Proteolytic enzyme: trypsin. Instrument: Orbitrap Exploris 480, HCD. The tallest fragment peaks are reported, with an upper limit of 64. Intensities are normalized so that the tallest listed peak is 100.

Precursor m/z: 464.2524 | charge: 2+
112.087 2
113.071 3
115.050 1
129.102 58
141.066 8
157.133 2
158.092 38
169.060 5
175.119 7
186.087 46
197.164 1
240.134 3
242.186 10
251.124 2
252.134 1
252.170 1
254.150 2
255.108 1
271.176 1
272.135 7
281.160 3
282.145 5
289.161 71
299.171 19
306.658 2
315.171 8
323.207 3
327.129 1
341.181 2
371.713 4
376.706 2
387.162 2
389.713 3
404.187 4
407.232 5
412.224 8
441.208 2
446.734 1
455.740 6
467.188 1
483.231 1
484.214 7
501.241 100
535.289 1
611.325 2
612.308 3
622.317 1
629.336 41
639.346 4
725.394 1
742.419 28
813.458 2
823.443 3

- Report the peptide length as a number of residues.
  Residue count: 8.

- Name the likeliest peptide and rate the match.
    NALKPDNR (very high, 99%)

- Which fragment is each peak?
  175.119 is y1; 289.161 is y2; 404.187 is y3; 501.241 is y4; 251.124 is y4 2+; 629.336 is y5; 315.171 is y5 2+; 742.419 is y6; 371.713 is y6 2+; 813.458 is y7; 407.232 is y7 2+; 186.087 is b2; 299.171 is b3; 639.346 is b6; 272.135 is y2-NH3; 387.162 is y3-NH3; 483.231 is y4-H2O; 484.214 is y4-NH3; 611.325 is y5-H2O; 612.308 is y5-NH3; 306.658 is y5-NH3 2+; 725.394 is y6-NH3; 169.060 is b2-NH3; 281.160 is b3-H2O; 282.145 is b3-NH3; 254.150 is b5-NH3 2+; 622.317 is b6-NH3; 158.092 is a2; 271.176 is a3; 455.740 is precursor-NH3 2+; 242.186 is LK internal; 327.129 is PDN internal; 341.181 is KPD internal; 112.087 is imm R-NH3

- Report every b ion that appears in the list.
  b2, b3 and b6.

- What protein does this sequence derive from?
  Glycinin G1 (GY1, P04776, Glycine max), residues 37 to 44 (other genes whose proteins hold it: 2).

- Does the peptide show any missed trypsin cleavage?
  No missed cleavages.